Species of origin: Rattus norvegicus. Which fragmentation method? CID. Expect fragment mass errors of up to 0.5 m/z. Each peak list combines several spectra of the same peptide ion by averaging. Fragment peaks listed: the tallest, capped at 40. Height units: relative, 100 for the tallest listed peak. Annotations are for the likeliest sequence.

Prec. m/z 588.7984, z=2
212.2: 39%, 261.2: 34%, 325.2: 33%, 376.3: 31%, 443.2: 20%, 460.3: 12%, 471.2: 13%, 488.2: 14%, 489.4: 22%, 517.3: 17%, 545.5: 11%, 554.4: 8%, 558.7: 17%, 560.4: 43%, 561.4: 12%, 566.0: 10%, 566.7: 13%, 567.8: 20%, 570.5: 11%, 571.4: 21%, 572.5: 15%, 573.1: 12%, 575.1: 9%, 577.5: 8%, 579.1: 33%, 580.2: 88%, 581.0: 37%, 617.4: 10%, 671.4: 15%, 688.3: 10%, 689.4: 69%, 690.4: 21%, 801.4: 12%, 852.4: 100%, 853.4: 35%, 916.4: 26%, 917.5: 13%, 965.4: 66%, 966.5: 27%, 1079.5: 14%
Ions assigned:
- b2, 212.2
- y3, 261.2
- b3, 325.2
- y4, 376.3
- a4, 460.3
- b4-NH3 or y5-H2O, 471.2
- b4, 488.2
- y5, 489.4
- y6, 560.4
- y6 M+1, 561.4
- precursor-H2O++, 580.2
- b5, 617.4
- b6-NH3 or y7-H2O, 671.4
- b6, 688.3
- y7, 689.4
- y7 M+1, 690.4
- b7, 801.4
- y8, 852.4
- y8 M+1, 853.4
- b8, 916.4
- b8 M+1, 917.5
- y9, 965.4
- y9 M+1, 966.5
- y10, 1079.5
Peptide: PNLYEALDGGK
Confidence: 99%
Chemical formula: C52H81N13O18
Monoisotopic mass: 1175.5823 Da
Share of listed intensity explained: 74%
Cleavages seen: 8 of 10
Protein's organism: Rattus norvegicus